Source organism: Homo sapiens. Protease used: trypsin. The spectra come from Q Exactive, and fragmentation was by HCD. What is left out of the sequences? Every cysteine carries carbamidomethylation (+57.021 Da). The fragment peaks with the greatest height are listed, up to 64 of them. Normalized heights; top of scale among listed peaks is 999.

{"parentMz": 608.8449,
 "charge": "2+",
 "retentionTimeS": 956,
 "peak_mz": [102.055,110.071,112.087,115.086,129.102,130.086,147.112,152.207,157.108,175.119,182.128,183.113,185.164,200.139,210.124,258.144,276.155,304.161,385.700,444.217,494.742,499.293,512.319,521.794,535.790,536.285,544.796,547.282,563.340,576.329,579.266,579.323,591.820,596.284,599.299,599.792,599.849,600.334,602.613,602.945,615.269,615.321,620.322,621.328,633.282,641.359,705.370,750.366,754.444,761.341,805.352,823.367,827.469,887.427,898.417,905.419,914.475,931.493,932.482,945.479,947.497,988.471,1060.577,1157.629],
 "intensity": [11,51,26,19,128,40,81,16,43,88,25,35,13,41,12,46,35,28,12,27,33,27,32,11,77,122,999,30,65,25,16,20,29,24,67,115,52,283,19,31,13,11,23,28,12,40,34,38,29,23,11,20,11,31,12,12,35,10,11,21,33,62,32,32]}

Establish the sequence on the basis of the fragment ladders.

Precursor (2+) at m/z 608.8449: neutral mass 1215.675 Da.

y series, C-terminal residue first, counted from water plus a proton (19.018):
y1 147.112: +128.094 = K
y? 576.329: +429.217 = an open gap
y? 705.370: +129.041 = E
y? 947.497: +242.127 = perhaps E + L/I, or K + N (order unknown)
y? 1060.577: +113.080 = L/I
Subtract the last y ion from the whole peptide (MH+): 156.11 = R

b series, N-terminal end first, starting from the mass of a proton (1.007):
b? 512.319: +511.312 = an open gap
b? 641.359: +129.040 = E
b? 754.444: +113.085 = L/I
b? 914.475: +160.031 = C(+57.02)
Between the last b ion and the whole peptide (MH+ - H2O): 284.20 = perhaps K + R (order unknown)

Joining the ladders at b 914.475 and y 147.112: 156.10 = R

Result: RL{242.127}ELCRK, incomplete where a mass is shown. L = Leu or Ile.

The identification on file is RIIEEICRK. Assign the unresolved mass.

IE accounts for the 242.127 gap (calc. 242.127).
Its calculated mass is 1215.676 Da, and the precursor gives 1215.675.

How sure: 0.99
Peak assignments:
600.33  precursor-NH3++
129.10  y1-H2O+
147.11  y1+
535.79  b8++
130.09  y1-NH3+
641.36  b5+
914.48  b7+
705.37  y5+
947.50  y7+
512.32  b4+
1060.58  y8+
754.44  b6+
112.09  immonium R-NH3
576.33  y4+
521.79  y8-H2O++
102.06  immonium E